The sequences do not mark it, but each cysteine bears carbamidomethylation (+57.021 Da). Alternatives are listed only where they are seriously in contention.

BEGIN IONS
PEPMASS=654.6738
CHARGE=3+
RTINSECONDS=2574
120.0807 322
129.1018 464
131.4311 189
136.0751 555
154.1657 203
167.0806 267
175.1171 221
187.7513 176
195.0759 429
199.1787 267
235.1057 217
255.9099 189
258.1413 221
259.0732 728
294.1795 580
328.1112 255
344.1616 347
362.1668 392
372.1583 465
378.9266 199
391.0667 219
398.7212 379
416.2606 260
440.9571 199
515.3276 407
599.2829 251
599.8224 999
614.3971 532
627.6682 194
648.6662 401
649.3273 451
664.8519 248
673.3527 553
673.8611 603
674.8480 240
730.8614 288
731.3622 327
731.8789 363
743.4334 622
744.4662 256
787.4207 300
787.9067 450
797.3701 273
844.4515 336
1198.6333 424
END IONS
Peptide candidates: {"QM(+15.99)IIDFPDDKEVVIQR": "99%"}
Modifications: oxidation on M2
Molecular formula: C86H140N22O28S
Precursor error: +3.4 ppm
Intensity explained: 48%
Bonds covered: 9 of 15
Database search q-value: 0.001
Protein match: Rab3 GTPase-activating protein regulatory subunit (rbg-2, Q22670)
Taxon: Caenorhabditis elegans
Precursor neutral mass: 1961.000 Da
Order not fixed by the main ion series: Q1-I3, P7-K10, I14-Q15
Ion assignments: 120.0807 Imm-F | 175.1171 y1+ | 258.1413 internal KE | 259.0732 b2-NH3+ | 328.1112 internal PDD | 372.1583 b3-NH3+ | 416.2606 y3+ | 515.3276 y4+ | 599.2829 b5-H2O+ | 599.8224 y10++ | 614.3971 y5+ | 648.6662 precursor-H2O+++ | 664.8519 y11-NH3++ | 673.3527 y11++ | 730.8614 y12++ | 731.3622 y12++ iso1 | 743.4334 y6+ | 787.4207 y13++ | 1198.6333 y10+

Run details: Sample species: Caenorhabditis elegans. The sample: material: embryos; treatment: heat stress (26 °C); extract: GFP-Trap immunoprecipitation. Proteins were digested with trypsin. Setup: Orbitrap Exploris 480, HCD.